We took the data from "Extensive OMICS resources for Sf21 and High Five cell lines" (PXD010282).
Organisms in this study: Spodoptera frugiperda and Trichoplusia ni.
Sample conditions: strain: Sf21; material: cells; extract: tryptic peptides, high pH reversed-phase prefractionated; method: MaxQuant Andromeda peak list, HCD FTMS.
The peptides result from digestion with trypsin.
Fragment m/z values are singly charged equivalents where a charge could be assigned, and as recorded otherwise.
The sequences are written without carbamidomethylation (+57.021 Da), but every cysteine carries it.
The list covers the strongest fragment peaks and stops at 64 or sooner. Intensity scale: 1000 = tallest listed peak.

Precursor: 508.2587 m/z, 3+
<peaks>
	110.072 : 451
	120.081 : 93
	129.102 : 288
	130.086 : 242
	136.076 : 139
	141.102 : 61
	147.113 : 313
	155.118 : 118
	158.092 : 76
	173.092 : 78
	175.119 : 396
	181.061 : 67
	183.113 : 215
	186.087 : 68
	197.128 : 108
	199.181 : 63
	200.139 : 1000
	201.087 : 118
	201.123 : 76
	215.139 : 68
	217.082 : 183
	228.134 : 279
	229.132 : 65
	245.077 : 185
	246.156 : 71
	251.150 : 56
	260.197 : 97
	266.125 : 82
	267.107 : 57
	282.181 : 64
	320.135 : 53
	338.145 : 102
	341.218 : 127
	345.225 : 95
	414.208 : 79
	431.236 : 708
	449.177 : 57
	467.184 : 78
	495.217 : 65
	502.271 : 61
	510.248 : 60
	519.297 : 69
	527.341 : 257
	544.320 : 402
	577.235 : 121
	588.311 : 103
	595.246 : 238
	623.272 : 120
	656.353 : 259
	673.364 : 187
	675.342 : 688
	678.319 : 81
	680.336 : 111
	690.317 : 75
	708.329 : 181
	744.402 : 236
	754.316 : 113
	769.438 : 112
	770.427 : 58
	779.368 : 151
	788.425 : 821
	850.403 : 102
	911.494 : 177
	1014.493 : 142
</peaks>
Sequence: EAHEQLAAELGQAR
How sure: 0.99
Also possible: none
Mass error: +0.5 ppm; Share of listed intensity explained: 38%; Order not shown by the fragments: E1-A2, G11-Q12
Peak assignments: imm H (110.07); y1-17 (158.09); a2 (173.09); y1 (175.12); b2 (201.09); y2-17 (229.13); y2 (246.16); b3-18 (320.14); b3 (338.15); y4-17 (414.21); y4 (431.24); b4-18 (449.18); b4 (467.18); y5 (544.32); b5-18 (577.24); b5 (595.25); y6 (673.36); a6 (680.34); b6-18 (690.32); b6 (708.33); y7 (744.40); b7 (779.37); b8 (850.40); y9-17 (911.49)